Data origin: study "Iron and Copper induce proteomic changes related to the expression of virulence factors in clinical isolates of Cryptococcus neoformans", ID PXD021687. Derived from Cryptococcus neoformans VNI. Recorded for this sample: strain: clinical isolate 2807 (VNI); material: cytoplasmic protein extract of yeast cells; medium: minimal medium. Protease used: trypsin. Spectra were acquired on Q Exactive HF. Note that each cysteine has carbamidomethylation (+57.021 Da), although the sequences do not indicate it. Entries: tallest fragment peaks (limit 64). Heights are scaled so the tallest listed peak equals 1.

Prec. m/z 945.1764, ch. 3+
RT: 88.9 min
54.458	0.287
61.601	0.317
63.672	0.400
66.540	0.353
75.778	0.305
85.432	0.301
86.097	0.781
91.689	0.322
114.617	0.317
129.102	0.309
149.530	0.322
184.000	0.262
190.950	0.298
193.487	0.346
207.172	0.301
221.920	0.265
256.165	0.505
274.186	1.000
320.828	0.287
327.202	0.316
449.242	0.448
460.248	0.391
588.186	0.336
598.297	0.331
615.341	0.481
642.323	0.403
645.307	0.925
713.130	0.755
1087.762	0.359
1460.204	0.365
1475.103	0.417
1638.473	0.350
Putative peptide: AAIAWEAGKPLSIETVEVAPPKDGEVR
Confidence: low, 60%
Fragment annotation: 274.19 = y2; 460.25 = y4; 449.24 = y8(2+); 256.17 = b3; 327.20 = b4; 642.32 = b6; 86.10 = L/I immonium